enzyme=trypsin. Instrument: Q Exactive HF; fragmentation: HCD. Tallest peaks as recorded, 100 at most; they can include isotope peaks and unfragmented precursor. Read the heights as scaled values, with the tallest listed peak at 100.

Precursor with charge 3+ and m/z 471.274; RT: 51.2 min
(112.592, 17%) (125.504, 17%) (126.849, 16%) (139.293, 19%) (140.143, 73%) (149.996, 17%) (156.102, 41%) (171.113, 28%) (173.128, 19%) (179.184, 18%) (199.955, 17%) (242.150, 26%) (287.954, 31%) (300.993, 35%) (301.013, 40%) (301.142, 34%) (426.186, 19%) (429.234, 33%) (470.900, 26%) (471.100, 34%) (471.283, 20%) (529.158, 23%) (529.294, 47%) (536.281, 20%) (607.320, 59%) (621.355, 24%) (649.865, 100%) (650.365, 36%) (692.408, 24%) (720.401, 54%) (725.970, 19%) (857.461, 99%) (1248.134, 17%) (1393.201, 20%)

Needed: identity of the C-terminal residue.
Arginine, written R.

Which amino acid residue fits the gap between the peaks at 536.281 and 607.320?
The step is 71.039; alanine (A) has residue mass 71.037 and matches it.

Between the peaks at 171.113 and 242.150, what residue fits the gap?
A gap of 71.037 fits alanine (A), residue mass 71.037.

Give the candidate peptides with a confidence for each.
IGALK[Lactyl]HLADFVR
Confidence: very likely, 90%

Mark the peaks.
536.281 -> y4, 607.320 -> y5, 720.401 -> y6, 857.461 -> y7, 429.234 -> y7^2, 529.294 -> y8^2, 621.355 -> y10^2, 649.865 -> y11^2, 171.113 -> b2, 242.150 -> b3, 692.408 -> b6, 650.365 -> y11^2 M+1

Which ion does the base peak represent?
Identity of m/z 649.865: y11^2 - the last 11 residues (GALKHLADFVR), charge 2+.

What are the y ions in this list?
y4, y5, y6, y7, y8, y10 and y11.